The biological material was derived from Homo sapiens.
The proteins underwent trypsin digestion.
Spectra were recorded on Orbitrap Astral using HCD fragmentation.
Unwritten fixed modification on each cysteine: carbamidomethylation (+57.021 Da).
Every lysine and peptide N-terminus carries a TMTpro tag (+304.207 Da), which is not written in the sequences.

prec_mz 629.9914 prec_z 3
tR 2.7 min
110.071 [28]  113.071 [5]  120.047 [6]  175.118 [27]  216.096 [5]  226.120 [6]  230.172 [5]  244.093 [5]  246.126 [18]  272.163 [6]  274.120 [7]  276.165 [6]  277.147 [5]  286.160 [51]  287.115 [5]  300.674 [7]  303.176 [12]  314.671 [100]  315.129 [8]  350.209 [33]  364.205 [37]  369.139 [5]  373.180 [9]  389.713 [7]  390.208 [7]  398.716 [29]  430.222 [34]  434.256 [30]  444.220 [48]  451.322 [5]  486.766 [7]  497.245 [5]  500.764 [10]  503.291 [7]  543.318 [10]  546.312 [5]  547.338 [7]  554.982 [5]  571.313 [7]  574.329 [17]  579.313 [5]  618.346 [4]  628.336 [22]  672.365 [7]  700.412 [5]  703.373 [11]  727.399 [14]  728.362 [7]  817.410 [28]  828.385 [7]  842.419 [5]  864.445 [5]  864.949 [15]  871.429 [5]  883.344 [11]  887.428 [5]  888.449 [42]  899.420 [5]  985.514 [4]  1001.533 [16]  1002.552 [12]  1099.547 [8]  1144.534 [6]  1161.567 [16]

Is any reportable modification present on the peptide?
No, none.

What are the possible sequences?
EHGVCIANEAINTR (0.99)

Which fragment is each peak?
* 110.071 = immonium H
* 175.118 = y1
* 216.096 = int. NT
* 244.093 = int. NE
* 246.126 = int. CI-CO
* 274.120 = int. CI
* 276.165 = y2
* 286.160 = b2++
* 314.671 = b3++
* 315.129 = int. ANE
* 364.205 = b4++
* 373.180 = y3-NH3
* 390.208 = y3
* 434.256 = b1
* 444.220 = b5++
* 500.764 = b6++
* 503.291 = y4
* 543.318 = a2
* 571.313 = b2
* 574.329 = y5
* 628.336 = b3
* 703.373 = y6
* 727.399 = b4
* 817.410 = y7
* 871.429 = y8-NH3
* 887.428 = b5
* 888.449 = y8
* 1001.533 = y9
* 1144.534 = y10-NH3
* 1161.567 = y10